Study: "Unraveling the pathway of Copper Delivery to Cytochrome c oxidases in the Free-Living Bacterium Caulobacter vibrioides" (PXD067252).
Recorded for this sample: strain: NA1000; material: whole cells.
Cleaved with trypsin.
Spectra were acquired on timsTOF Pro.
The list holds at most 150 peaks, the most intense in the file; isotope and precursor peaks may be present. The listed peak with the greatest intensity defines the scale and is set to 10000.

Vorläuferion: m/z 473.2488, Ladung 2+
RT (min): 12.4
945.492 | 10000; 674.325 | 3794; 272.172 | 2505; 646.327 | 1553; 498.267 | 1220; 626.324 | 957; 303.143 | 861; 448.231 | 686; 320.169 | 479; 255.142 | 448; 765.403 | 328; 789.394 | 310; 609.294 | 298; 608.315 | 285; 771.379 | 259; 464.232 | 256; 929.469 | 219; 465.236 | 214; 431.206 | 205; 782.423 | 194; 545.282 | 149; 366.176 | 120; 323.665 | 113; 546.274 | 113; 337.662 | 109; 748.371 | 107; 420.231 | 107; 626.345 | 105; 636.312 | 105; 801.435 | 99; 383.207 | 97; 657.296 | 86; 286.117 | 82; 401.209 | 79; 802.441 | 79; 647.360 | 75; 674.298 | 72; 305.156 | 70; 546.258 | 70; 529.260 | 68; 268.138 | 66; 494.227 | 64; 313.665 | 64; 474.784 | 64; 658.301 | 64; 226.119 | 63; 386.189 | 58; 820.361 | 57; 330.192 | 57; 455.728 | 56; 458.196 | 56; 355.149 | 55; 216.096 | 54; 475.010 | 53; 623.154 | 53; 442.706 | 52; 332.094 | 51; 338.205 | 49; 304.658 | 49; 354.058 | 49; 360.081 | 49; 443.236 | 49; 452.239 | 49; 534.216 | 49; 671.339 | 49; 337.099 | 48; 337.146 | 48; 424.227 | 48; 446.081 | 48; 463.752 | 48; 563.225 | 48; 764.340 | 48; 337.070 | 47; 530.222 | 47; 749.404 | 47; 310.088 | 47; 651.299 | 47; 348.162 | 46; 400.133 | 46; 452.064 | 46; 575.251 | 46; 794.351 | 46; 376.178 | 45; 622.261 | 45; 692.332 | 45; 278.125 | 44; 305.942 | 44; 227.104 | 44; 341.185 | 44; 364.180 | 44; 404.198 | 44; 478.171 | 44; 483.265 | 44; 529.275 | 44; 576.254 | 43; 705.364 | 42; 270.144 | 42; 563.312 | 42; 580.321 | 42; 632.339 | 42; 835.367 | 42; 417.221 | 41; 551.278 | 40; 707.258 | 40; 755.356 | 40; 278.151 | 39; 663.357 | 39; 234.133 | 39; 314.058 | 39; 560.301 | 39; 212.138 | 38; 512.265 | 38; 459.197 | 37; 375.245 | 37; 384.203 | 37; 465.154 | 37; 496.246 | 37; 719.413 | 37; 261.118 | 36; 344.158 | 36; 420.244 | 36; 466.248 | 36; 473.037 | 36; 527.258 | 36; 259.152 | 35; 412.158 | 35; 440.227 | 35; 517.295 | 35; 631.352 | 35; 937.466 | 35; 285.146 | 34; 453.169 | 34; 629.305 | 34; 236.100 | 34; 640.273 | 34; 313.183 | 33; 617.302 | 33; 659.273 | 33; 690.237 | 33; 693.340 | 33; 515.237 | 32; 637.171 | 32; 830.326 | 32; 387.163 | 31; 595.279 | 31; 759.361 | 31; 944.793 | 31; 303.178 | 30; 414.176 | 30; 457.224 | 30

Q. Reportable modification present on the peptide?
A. No, none.

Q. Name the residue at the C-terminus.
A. Arginine, i.e. R.

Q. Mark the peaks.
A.
- 272.172: y2 +PR
- 401.209: y3 +E
- 498.267: y4 +P
- 626.324: y5 +Q
- 313.665: y5^2
- 782.423: y6 +R
- 320.169: b2 +YR
- 448.231: b3 +Q
- 545.282: b4 +P
- 674.325: b5 +E
- 337.662: b5^2
- 771.379: b6 +P
- 386.189: b6^2
- 255.142: y2-17
- 383.207: y3-18
- 608.315: y5-18
- 609.294: y5-17
- 304.658: y5-18^2
- 305.156: y5-17^2
- 765.403: y6-17
- 303.143: b2-17
- 431.206: b3-17
- 657.296: b5-17
- 420.231: a3
- 646.327: a5
- 945.492: precursor
- 226.119: QP internal
- 227.104: PE internal
- 658.301: b5-17 13C

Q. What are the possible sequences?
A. YRQPEPR
ID confidence: 99%
Competing matches: n/a

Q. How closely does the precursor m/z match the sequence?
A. The error is +0.2 ppm, given a calculated m/z of 473.2487.